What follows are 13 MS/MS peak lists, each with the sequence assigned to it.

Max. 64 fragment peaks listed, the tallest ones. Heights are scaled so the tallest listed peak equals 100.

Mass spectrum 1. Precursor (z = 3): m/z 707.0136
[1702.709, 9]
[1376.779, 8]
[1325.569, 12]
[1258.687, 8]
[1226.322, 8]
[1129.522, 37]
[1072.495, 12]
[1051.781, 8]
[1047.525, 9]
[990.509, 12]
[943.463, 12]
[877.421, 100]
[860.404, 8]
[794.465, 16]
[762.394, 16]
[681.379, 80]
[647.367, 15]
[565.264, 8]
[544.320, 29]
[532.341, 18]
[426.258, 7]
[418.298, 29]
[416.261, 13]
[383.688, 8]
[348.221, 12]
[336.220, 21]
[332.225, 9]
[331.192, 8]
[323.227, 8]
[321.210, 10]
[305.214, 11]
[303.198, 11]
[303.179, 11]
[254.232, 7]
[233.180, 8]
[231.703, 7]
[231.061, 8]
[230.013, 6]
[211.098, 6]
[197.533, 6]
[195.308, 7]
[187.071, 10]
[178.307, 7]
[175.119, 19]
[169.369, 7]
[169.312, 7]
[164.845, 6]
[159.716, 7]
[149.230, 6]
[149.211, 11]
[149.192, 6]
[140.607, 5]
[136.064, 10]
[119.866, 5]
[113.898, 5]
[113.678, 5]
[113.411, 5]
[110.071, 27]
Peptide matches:
#1 [+304.2071]-LNDDDLGEC[+45.9877]LHQIQR: 90%
Interpreted peaks: 175.119 y1; 303.179 y2; 416.261 y3; 544.320 y4; 681.379 y5; 794.465 y6; 943.463 y7; 1072.495 y8; 1129.522 y9; 565.264 y9^2+; 418.298 b1; 532.341 b2; 647.367 b3; 762.394 b4; 877.421 b5; 990.509 b6; 1047.525 b7; 1325.569 b9; 187.071 int. GE; 231.061 int. DD; 110.071 immonium H; 305.214 tag ion

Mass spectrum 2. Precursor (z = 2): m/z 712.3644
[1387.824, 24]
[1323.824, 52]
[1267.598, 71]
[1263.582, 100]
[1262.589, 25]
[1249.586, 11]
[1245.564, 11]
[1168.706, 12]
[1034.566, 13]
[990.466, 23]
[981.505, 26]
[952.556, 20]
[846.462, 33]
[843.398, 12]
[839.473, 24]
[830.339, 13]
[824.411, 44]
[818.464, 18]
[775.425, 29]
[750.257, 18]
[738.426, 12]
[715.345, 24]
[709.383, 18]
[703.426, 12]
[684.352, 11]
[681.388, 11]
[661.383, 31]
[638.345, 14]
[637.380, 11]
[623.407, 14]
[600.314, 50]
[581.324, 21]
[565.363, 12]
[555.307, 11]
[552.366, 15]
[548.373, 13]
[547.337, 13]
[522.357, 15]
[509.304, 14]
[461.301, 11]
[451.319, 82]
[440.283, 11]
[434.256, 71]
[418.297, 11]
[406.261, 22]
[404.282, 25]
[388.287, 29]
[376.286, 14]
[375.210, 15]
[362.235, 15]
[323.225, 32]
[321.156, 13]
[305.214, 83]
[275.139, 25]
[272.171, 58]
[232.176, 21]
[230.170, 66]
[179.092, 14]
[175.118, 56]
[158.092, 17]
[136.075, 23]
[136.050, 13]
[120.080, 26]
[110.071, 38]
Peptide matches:
#1 [+304.2071]-EFGADC[+45.9877]K[+304.2071]: 90%
Interpreted peaks: 451.319 y1; 600.314 y2; 715.345 y3; 843.398 y5; 990.466 y6; 434.256 b1; 581.324 b2; 638.345 b3; 709.383 b4; 824.411 b5; 406.261 a1; 681.388 a4; 120.080 immonium F; 305.214 tag ion

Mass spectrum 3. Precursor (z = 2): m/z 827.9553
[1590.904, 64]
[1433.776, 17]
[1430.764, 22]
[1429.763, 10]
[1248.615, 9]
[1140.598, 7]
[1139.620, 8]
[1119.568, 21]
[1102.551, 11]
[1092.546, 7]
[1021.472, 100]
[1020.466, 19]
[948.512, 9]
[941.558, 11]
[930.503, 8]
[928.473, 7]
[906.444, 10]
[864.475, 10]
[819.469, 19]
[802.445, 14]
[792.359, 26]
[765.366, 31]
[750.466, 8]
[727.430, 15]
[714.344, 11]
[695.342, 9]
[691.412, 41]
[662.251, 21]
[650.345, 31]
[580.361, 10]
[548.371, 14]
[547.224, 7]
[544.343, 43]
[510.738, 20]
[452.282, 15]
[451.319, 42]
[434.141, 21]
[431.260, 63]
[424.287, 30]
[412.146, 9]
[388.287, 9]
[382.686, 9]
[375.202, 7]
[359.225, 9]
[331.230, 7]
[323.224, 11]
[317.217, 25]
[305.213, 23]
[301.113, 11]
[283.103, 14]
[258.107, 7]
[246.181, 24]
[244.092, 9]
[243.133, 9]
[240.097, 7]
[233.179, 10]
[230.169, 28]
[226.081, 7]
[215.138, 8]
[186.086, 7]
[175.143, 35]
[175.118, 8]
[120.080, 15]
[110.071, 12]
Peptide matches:
#1 [TMTpro]-FM[Oxidation]DITFEK[TMTpro]: 90%
Interpreted peaks: 451.319 y1; 580.361 y2; 727.430 y3; 941.558 y5; 452.282 b1; 714.344 b3; 928.473 b5; 1139.620 y7-64; 650.345 b3-64; 864.475 b5-64; 424.287 a1; 120.080 immonium F; 305.213 tag ion

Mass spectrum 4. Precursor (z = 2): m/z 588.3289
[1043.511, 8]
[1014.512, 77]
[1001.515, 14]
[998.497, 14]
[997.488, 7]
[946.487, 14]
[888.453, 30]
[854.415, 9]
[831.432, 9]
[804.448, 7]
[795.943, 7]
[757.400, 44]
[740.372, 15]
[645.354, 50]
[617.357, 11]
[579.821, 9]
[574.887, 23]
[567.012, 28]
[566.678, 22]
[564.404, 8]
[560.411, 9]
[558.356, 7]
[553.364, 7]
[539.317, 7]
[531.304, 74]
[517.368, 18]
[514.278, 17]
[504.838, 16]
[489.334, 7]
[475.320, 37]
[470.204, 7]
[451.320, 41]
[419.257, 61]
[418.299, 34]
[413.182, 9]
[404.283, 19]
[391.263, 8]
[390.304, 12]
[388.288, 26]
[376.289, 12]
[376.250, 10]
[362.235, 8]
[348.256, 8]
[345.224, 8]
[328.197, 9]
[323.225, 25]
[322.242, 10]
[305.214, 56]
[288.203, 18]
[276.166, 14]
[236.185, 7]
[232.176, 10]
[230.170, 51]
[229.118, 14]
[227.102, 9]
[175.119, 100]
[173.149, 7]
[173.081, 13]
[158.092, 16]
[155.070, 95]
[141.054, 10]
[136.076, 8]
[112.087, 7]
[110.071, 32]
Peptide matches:
#1 [TMTpro]-NPEWGLR: 95%
Interpreted peaks: 175.119 y1; 288.203 y2; 345.224 y3; 531.304 y4; 757.400 y6; 419.257 b1; 645.354 b3; 831.432 b4; 888.453 b5; 158.092 y1-17; 328.197 y3-17; 514.278 y4-17; 740.372 y6-17; 391.263 a1; 617.357 a3; 413.182 int. PEW; 470.204 int. PEWG; 112.087 immonium R-17; 305.214 tag ion

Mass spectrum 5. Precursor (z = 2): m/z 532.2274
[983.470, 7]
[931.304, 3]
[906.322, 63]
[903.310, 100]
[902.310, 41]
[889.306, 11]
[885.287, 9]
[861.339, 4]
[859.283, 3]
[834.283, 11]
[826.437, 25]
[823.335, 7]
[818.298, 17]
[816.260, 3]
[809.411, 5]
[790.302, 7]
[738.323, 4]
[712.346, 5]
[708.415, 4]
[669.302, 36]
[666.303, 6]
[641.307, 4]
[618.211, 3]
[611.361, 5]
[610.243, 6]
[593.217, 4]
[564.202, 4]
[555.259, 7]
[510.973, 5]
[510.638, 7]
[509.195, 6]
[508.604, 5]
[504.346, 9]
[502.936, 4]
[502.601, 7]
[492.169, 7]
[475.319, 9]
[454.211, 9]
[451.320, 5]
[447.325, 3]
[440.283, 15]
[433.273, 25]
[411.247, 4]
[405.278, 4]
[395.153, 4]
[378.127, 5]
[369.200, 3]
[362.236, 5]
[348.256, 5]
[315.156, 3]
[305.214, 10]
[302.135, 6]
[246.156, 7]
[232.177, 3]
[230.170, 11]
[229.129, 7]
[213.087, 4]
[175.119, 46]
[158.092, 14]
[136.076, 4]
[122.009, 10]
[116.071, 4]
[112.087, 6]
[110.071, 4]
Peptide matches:
#1 [+304.2071]-C[+45.9877]TGGC[+45.9877]AR: 90%
Interpreted peaks: 175.119 y1; 246.156 y2; 395.153 y3; 509.195 y5; 610.243 y6; 454.211 b1; 555.259 b2; 669.302 b4; 818.298 b5; 158.092 y1-17; 229.129 y2-17; 378.127 y3-17; 492.169 y5-17; 593.217 y6-17; 641.307 a4; 790.302 a5; 112.087 immonium R-17; 305.214 tag ion

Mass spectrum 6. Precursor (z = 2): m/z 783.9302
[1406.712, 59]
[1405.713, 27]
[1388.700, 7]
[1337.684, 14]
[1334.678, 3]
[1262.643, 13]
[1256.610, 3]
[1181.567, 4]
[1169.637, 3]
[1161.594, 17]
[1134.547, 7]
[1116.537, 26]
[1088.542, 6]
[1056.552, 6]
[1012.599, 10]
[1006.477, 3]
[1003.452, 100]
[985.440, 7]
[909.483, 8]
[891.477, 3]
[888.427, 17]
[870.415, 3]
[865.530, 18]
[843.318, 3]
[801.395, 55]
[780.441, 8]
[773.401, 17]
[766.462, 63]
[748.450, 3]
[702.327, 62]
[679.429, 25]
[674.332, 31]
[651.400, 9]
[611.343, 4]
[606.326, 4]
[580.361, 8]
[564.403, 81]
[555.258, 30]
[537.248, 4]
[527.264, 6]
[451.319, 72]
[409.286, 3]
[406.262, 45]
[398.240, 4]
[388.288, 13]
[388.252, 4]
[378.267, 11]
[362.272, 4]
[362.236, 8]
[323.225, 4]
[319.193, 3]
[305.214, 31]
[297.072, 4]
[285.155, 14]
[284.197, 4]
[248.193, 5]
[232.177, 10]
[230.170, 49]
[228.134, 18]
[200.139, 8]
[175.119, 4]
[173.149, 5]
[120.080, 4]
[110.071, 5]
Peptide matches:
#1 [+304.2071]-TC[+45.9877]FVSDLK[+304.2071]: 90%
Interpreted peaks: 451.319 y1; 564.403 y2; 679.429 y3; 766.462 y4; 865.530 y5; 1012.599 y6; 1161.594 y7; 406.262 b1; 555.258 b2; 702.327 b3; 801.395 b4; 888.427 b5; 1003.452 b6; 1116.537 b7; 748.450 y4-18; 537.248 b2-18; 870.415 b5-18; 985.440 b6-18; 378.267 a1; 527.264 a2; 674.332 a3; 773.401 a4; 1088.542 a7; 297.072 int. C[+45.9877]F; 120.080 immonium F; 305.214 tag ion

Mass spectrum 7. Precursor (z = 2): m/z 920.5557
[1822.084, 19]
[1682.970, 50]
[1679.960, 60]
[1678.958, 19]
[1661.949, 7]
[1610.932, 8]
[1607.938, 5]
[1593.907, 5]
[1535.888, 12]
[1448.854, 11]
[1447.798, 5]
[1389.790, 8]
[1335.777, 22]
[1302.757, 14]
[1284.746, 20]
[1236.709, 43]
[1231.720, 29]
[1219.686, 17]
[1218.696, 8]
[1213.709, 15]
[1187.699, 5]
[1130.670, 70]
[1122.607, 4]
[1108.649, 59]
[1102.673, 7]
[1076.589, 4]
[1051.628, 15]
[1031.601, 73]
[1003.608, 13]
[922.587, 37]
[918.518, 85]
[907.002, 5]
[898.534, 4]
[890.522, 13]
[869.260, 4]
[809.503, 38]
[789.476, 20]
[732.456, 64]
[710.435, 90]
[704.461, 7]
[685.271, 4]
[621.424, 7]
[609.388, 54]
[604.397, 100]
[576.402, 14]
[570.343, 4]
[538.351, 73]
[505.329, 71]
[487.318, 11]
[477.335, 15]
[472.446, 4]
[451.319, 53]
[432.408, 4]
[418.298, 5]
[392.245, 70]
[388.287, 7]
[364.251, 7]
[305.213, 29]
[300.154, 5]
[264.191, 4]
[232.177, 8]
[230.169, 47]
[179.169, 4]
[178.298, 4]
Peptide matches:
#1 [TMTpro]-SLVQGELVTASK[TMTpro]: 99%
Interpreted peaks: 451.319 y1; 538.351 y2; 609.388 y3; 710.435 y4; 809.503 y5; 922.587 y6; 1051.628 y7; 1108.649 y8; 1236.709 y9; 1335.777 y10; 1448.854 y11; 392.245 b1; 505.329 b2; 604.397 b3; 732.456 b4; 789.476 b5; 918.518 b6; 1031.601 b7; 1130.670 b8; 1231.720 b9; 1302.757 b10; 1389.790 b11; 1218.696 y9-18; 1219.686 y9-17; 487.318 b2-18; 1213.709 b9-18; 1284.746 b10-18; 364.251 a1; 477.335 a2; 576.402 a3; 704.461 a4; 890.522 a6; 1003.608 a7; 1102.673 a8; 300.154 int. GEL; 305.213 tag ion

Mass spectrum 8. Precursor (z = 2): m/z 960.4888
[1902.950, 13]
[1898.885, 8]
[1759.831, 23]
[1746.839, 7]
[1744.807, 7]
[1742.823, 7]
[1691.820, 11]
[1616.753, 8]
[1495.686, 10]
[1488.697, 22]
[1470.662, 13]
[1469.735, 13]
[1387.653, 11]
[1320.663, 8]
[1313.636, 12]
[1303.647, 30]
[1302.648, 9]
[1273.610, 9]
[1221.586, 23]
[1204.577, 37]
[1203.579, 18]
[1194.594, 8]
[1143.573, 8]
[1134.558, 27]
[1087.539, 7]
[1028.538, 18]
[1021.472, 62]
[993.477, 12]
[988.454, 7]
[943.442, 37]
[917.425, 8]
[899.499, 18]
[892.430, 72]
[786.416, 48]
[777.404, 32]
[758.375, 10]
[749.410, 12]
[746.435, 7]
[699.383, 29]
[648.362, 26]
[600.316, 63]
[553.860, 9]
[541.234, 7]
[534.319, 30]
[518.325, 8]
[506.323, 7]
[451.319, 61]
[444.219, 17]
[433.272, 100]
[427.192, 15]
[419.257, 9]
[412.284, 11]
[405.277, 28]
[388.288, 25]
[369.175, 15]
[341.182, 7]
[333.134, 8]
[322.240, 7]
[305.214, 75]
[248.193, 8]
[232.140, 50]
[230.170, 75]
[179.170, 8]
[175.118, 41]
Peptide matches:
#1 [+304.2071]-QTNEDELSVC[+45.9877]K[+304.2071]: 90%
Interpreted peaks: 451.319 y1; 600.316 y2; 699.383 y3; 786.416 y4; 899.499 y5; 1028.538 y6; 1143.573 y7; 433.272 b1; 534.319 b2; 648.362 b3; 777.404 b4; 892.430 b5; 1021.472 b6; 1134.558 b7; 1221.586 b8; 1320.663 b9; 1470.662 y10-17; 1203.579 b8-18; 1302.648 b9-18; 405.277 a1; 506.323 a2; 749.410 a4; 993.477 a6; 305.214 tag ion

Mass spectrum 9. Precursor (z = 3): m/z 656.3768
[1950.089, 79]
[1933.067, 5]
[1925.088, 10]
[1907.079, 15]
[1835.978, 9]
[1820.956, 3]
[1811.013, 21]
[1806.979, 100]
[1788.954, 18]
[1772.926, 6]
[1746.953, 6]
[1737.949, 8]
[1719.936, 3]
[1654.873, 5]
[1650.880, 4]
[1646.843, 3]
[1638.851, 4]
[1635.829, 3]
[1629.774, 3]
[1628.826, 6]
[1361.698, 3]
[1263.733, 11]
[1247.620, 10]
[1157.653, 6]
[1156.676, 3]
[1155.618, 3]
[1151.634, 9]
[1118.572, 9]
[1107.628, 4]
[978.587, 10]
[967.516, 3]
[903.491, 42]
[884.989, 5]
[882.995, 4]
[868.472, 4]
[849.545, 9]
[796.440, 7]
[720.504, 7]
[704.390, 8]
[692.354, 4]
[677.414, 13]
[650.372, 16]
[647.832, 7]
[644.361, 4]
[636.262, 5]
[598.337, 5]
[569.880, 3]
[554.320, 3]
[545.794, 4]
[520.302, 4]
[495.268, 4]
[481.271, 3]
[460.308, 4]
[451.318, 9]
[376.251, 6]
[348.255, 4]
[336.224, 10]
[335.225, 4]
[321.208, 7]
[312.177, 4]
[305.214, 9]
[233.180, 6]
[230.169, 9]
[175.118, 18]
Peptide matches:
#1 [TMTpro]-AAQEREEELK[TMTpro]R: 99%
Interpreted peaks: 175.118 y1; 720.504 y3; 849.545 y4; 978.587 y5; 1107.628 y6; 554.320 y6^2+; 1263.733 y7; 796.440 y10^2+; 376.251 b1; 704.390 b4; 495.268 b6^2+; 1118.572 b7; 1247.620 b8; 348.255 a1; 650.372 p-18^3+; 305.214 tag ion

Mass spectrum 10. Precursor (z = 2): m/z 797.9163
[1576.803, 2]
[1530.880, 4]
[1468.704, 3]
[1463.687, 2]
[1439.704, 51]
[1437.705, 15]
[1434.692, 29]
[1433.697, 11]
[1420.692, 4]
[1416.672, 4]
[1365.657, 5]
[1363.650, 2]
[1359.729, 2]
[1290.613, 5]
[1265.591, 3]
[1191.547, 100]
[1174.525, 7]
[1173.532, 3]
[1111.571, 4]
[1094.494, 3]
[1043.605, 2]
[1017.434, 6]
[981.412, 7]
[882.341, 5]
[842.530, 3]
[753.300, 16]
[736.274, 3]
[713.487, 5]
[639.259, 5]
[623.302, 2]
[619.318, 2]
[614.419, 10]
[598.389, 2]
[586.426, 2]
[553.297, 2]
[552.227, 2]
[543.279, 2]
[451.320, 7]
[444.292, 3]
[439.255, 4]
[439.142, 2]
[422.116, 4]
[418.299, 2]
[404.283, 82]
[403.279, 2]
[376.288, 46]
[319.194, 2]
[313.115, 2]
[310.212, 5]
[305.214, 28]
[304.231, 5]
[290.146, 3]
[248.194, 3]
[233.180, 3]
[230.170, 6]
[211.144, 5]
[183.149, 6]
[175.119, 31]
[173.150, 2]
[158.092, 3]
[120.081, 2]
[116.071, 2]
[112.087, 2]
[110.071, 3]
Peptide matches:
#1 [+304.2071]-VPIVENSLC[+45.9877]DR: 90%
Interpreted peaks: 175.119 y1; 290.146 y2; 439.142 y3; 552.227 y4; 639.259 y5; 753.300 y6; 882.341 y7; 981.412 y8; 1094.494 y9; 1191.547 y10; 404.283 b1; 614.419 b3; 713.487 b4; 842.530 b5; 1043.605 b7; 158.092 y1-17; 422.116 y3-17; 736.274 y6-17; 1173.532 y10-18; 1174.525 y10-17; 376.288 a1; 586.426 a3; 183.149 int. PI-28; 211.144 int. PI; 310.212 int. PIV; 439.255 int. PIVE; 553.297 int. PIVEN; 112.087 immonium R-17; 305.214 tag ion

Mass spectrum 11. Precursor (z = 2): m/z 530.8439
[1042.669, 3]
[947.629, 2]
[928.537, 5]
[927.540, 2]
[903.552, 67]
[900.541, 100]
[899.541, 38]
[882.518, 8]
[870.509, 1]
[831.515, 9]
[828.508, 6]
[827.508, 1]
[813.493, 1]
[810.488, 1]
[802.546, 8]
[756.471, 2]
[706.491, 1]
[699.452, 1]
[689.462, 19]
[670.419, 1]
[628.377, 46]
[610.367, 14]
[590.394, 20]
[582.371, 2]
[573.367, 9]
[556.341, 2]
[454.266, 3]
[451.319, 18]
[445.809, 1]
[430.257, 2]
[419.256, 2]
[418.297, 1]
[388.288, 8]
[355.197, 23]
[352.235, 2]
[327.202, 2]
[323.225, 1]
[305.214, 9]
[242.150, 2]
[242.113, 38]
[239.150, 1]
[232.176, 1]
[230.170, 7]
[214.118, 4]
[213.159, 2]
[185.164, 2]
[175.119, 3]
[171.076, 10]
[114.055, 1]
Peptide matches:
#1 [Acetyl]-AGALVRK[TMTpro]: 99%
Interpreted peaks: 451.319 y1; 706.491 y3; 445.809 y5^2+; 947.629 y6; 114.055 b1; 171.076 b2; 242.113 b3; 355.197 b4; 454.266 b5; 610.367 b6; 590.394 y2-17; 689.462 y3-17; 802.546 y4-17; 214.118 a3; 327.202 a4; 582.371 a6; 242.150 int. GAL; 305.214 tag ion

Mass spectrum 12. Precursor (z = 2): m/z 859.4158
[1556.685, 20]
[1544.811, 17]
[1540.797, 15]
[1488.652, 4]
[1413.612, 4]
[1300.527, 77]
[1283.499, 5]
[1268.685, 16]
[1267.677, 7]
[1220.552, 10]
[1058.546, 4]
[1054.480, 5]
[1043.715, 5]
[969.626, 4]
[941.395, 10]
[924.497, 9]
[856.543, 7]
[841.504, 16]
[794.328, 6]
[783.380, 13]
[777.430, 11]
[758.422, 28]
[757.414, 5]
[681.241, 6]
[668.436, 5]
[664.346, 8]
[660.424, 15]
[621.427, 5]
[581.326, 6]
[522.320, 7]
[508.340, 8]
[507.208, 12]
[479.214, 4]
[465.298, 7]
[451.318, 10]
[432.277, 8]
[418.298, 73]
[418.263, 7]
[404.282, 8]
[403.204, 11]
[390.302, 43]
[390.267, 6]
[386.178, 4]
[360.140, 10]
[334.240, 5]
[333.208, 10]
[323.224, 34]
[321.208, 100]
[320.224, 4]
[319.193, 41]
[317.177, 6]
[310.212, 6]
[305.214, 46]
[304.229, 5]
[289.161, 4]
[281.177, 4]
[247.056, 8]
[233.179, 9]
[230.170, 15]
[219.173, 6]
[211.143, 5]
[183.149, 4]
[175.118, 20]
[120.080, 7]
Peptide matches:
#1 [+304.2071]-LPC[+45.9877]IFIC[+45.9877]ENNR: 90%
Interpreted peaks: 175.118 y1; 289.161 y2; 403.204 y3; 681.241 y5; 794.328 y6; 941.395 y7; 1054.480 y8; 1300.527 y10; 418.298 b1; 664.346 b3; 777.430 b4; 924.497 b5; 386.178 y3-17; 1283.499 y10-17; 390.302 a1; 360.140 int. PC[+45.9877]I; 507.208 int. PC[+45.9877]IF; 120.080 immonium F; 305.214 tag ion

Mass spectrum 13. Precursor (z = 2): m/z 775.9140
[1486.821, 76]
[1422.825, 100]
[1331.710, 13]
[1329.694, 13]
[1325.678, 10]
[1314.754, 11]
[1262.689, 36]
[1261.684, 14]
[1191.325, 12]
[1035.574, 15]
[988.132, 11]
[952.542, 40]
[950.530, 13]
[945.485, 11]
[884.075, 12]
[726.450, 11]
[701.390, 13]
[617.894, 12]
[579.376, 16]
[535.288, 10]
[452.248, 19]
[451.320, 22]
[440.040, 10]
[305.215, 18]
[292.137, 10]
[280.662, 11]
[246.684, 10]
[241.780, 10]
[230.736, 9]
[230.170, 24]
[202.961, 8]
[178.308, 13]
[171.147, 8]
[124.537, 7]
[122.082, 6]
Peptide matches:
#1 [TMTpro]-M[Oxidation]M[Oxidation]PEFQK[TMTpro]: 99%
Interpreted peaks: 451.320 y1; 579.376 y2; 726.450 y3; 952.542 y5; 452.248 b1; 1035.574 y6-64; 535.288 b2-64; 305.215 tag ion

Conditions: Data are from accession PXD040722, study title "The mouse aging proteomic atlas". Organism of origin: Mus musculus. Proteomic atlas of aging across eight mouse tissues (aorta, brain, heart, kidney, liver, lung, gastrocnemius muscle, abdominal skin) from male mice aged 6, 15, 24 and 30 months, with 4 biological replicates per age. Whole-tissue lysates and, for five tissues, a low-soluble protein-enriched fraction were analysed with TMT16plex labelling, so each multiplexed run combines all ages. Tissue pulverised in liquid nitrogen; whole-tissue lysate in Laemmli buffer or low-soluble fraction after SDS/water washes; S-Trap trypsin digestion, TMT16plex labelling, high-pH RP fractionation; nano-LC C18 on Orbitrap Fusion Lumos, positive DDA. The protease here was trypsin. The mass spectrometer was Orbitrap Fusion Lumos.